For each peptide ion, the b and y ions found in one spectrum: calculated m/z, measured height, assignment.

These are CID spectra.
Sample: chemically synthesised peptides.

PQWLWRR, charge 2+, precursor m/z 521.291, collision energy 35
175.119 | 62 "y1"
226.119 | 87 "b2"
315.695 | 4 "y4++"
331.220 | 9 "y2"
408.735 | 31 "y5++"
412.198 | 38 "b3"
434.235 | 13 "b6++"
472.764 | 47 "y6++"
525.282 | 7 "b4"
630.383 | 20 "y4"
711.361 | 11 "b5"
816.463 | 36 "y5"
867.462 | 100 "b6"

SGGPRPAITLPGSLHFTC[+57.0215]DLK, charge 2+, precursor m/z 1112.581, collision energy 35
455.236 | 2 "b5"
524.301 | 1 "b11++"
535.254 | 2 "y4"
623.326 | 1 "b7"
636.302 | 7 "y5"
637.814 | 2 "y11++"
721.399 | 7 "b15++"
736.410 | 4 "b8"
783.371 | 11 "y6"
794.933 | 9 "b16++"
836.940 | 3 "y15++"
837.458 | 4 "b9"
845.457 | 5 "b17++"
920.429 | 10 "y7"
925.473 | 5 "b18++"
950.542 | 39 "b10"
982.986 | 100 "b19++"
1012.043 | 4 "y18++"
1033.514 | 2 "y8"
1039.528 | 37 "b20++"
1040.554 | 10 "y19++"
1047.595 | 2 "b11"
1104.616 | 3 "b12"
1177.567 | 1 "y10"
1191.648 | 3 "b13"
1274.620 | 26 "y11"
1304.732 | 19 "b14"
1387.704 | 3 "y12"
1441.791 | 17 "b15"
1488.752 | 4 "y13"
1588.859 | 11 "b16"
1601.836 | 1 "y14"
1672.873 | 2 "y15"
1689.907 | 3 "b17"
1769.925 | 3 "y16"
1964.965 | 2 "b19"

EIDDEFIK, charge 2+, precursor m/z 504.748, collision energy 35
147.113 | 29 "y1"
243.134 | 21 "b2"
260.197 | 44 "y2"
268.658 | 2 "y4++"
326.171 | 4 "y5++"
358.161 | 42 "b3"
383.685 | 21 "y6++"
407.265 | 63 "y3"
440.227 | 10 "y7++"
473.188 | 10 "b4"
536.308 | 48 "y4"
602.230 | 8 "b5"
651.335 | 37 "y5"
749.299 | 13 "b6"
766.362 | 100 "y6"
862.383 | 17 "b7"
879.446 | 2 "y7"

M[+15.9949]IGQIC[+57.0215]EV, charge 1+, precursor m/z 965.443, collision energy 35
318.148 | 6 "b3"
407.159 | 18 "y3"
446.207 | 40 "b4"
520.244 | 12 "y4"
559.291 | 100 "b5"
648.302 | 10 "y5"
705.324 | 42 "y6"
719.321 | 35 "b6"
818.408 | 4 "y7"
848.364 | 99 "b7"